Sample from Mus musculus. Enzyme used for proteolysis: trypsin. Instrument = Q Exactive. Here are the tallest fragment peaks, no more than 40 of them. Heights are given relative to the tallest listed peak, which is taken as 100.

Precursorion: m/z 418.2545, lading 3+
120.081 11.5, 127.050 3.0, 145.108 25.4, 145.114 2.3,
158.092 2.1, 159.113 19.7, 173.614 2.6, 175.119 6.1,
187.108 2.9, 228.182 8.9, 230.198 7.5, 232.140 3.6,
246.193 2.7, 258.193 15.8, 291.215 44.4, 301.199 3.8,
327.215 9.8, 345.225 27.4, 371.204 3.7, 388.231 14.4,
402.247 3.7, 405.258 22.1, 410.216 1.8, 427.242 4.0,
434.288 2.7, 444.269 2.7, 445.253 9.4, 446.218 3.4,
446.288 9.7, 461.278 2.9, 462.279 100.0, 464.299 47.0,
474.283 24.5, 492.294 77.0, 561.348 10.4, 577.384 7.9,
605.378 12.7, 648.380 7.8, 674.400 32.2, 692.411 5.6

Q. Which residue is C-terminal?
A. Lysine, K.

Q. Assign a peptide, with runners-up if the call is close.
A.
1. (+144.10)-LSFISVGNK(+144.10) (99%)

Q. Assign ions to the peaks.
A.
* 120.081 = imm. F
* 145.108 = tag ion
* 159.113 = internal-SV-CO
* 187.108 = internal-SV
* 230.198 = a1
* 258.193 = b1
* 291.215 = y1
* 327.215 = b2-H2O
* 345.225 = b2
* 388.231 = y2-NH3
* 405.258 = y2
* 444.269 = y3-H2O
* 445.253 = y3-NH3
* 462.279 = y3
* 464.299 = a3
* 474.283 = b3-H2O
* 492.294 = b3
* 561.348 = y4
* 577.384 = a4
* 605.378 = b4
* 648.380 = y5
* 674.400 = b5-H2O
* 692.411 = b5